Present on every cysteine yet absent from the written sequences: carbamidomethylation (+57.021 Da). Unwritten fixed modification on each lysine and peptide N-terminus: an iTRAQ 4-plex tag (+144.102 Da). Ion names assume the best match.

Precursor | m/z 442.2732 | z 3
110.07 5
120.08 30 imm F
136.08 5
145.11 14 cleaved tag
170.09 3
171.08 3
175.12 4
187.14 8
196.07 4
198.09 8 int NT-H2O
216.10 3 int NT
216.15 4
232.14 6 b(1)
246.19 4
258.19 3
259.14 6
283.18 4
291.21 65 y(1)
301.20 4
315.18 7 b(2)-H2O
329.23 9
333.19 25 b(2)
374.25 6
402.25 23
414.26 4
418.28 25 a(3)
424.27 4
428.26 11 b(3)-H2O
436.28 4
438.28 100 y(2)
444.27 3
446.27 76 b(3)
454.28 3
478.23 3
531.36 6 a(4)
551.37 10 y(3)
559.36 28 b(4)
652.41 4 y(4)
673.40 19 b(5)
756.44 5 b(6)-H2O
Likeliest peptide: STLINTLFK
Confidence: almost certain, 99%
Molecular formula: C56[13C]6H105N13[15N]2O16 | Monoisotopic mass: 1323.8006 Da | Precursor mass error: -2.1 ppm | From protein: Septin-9 (Septin9, Q80UG5) | Residues the ladder does not order: none

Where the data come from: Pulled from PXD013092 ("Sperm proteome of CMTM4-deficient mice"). Taxonomy: Mus musculus. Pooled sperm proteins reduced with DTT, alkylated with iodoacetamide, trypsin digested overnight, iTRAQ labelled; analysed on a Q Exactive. The sample: material: sperm; itraq mix: Cmtm4 knockout and wild type. The peptides result from digestion with trypsin. Instrument of acquisition: Q Exactive.